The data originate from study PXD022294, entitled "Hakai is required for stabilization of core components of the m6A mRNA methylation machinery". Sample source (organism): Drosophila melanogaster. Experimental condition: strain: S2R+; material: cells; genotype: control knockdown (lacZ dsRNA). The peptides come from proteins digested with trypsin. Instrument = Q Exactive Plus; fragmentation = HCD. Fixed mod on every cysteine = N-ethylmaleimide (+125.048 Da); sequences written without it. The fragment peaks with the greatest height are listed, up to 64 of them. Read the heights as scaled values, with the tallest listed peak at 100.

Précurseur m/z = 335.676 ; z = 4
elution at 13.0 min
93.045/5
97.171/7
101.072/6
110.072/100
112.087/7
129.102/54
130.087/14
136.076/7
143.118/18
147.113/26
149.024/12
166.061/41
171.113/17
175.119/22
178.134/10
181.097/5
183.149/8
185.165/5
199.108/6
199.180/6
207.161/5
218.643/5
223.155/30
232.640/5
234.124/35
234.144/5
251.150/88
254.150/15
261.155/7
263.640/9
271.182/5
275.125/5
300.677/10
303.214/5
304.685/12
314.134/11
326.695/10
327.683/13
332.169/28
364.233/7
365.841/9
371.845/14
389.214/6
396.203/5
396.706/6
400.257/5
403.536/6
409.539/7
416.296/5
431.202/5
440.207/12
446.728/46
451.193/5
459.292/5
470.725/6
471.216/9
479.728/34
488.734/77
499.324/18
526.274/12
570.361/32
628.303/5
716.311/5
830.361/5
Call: LLHPTDHHQNK - 99%
PTMs: none; Bond coverage: 9 of 10; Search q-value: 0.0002; Neutral mass: 1338.675 Da
Labelled peaks: [(101.07, "immonium Q"), (110.07, "immonium H"), (129.10, "y1-H2O"), (130.09, "y1-NH3"), (147.11, "y1"), (199.18, "a2"), (261.16, "y2"), (263.64, "y4++"), (314.13, "int. PTD"), (332.17, "y5++"), (364.23, "b3"), (371.85, "y9+++"), (389.21, "y3"), (409.54, "y10+++"), (431.20, "y7-H2O++"), (440.21, "y7++"), (451.19, "int. HPTD"), (479.73, "y8-H2O++"), (488.73, "y8++"), (526.27, "y4"), (716.31, "int. PTDHHQ")]